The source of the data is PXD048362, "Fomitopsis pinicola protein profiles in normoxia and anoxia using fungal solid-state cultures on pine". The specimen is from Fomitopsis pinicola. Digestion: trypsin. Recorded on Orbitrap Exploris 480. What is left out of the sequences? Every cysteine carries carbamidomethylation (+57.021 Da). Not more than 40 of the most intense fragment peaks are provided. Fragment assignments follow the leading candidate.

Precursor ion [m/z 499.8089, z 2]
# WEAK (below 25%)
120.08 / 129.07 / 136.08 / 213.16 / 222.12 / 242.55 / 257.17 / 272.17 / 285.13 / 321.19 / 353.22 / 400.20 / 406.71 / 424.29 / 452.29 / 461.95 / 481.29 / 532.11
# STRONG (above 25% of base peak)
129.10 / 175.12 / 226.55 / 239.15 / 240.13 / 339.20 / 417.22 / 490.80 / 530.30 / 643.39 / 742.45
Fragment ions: {"y1": 175.12, "y3": 417.22, "y4": 530.30, "y5": 643.39, "y6": 742.45, "y3-NH3": 400.20, "b2-H2O": 239.15, "b2-NH3": 240.13, "b3-NH3": 339.20, "b4-NH3": 452.29, "precursor-H2O²⁺": 490.80, "int VI": 213.16}
Sequence: QKVILNQR
Match confidence: secure
Chemical formula: C43H79N15O12
Error: -0.0 ppm
Precursor neutral mass: 997.603 Da